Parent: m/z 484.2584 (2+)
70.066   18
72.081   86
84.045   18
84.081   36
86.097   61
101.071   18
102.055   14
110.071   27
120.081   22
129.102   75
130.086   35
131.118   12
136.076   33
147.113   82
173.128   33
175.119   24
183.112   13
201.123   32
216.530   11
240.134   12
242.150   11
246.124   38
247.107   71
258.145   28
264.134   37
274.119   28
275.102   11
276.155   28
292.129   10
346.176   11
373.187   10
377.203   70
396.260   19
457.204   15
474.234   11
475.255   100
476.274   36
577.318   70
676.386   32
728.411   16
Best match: QYVTVTEK
Probability: 99%
Mods: none | Formula: C43H70N10O15 | Monoisotopic mass: 966.5022 Da | Intensity explained: 72% | Source protein: E3 ubiquitin-protein ligase TRIM31 (Trim31, Q8R0K2) | Species: Mus musculus | Observed mass: 966.502 Da | Residues whose order the peaks leave open: Q1-Y2
Assignments:
475.255,prec-H2O(2+)
72.081,imm(V)
147.113,y1
129.102,y1-H2O
377.203,y3
577.318,y5
264.134,a2
84.081,imm(K-NH3)
476.274,y4
130.086,y1-NH3
136.076,imm(Y)
173.128,internal VT-CO
676.386,y6
201.123,internal VT
258.145,y2-H2O
276.155,y2
274.119,b2-H2O
84.045,imm(E-H2O)
101.071,a1
102.055,imm(E)
183.112,internal VT-H2O
474.234,b4-H2O
275.102,b2-NH3
373.187,b3-H2O
292.129,b2

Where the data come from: Material from Mus musculus was analysed. Conditions of this sample: strain: C57BL/6; material: jejunum enterocytes. Proteolysis: trypsin. Precursors were fragmented using HCD.